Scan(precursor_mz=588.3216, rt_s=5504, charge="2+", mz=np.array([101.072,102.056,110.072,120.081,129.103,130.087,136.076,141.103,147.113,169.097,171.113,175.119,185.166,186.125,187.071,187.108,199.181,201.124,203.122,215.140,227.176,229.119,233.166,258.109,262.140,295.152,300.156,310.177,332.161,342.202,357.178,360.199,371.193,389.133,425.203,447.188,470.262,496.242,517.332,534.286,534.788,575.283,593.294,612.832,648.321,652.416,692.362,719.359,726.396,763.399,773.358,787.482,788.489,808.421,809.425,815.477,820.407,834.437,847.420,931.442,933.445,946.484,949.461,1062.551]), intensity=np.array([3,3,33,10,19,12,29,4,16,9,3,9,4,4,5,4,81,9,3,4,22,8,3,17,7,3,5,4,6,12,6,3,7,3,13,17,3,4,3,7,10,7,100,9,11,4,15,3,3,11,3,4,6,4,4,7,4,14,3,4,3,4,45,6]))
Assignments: y1 147.11; y2 262.14; y3 425.20; y4 496.24; y5 593.29; y6 692.36; y7 763.40; y8 834.44; y9 949.46; y10 1062.55; b2 227.18; b3 342.20; y1-H2O 129.10; y1-NH3 130.09; y5-H2O 575.28; a2 199.18; int PA-CO 141.10; int PA 169.10; int AV 171.11; int DA 187.07; int LD-CO 201.12; int LD 229.12; int DAA 258.11; int LDA 300.16; int PAY 332.16; int DAAV 357.18; int LDAA 371.19; int PAYD 447.19; imm(Y) 136.08
Best hit: LLDAAVPAYDK (0.99)
Modified residues: none
Elemental formula: C54H86N12O17
Error: +4.5 ppm
Source protein: Syntaxin-binding protein 2 (STXBP2, Q15833)
Species: Homo sapiens
Precursor neutral mass: 1174.629 Da
Order not shown by the fragments: none

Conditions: Organism: Homo sapiens. Sample details: material: stimulated saliva; extract: LysC and trypsin digest; method: nano-LC C18 reversed phase, Q Exactive HF, top12 DDA HCD. MS2 fragmentation method: HCD.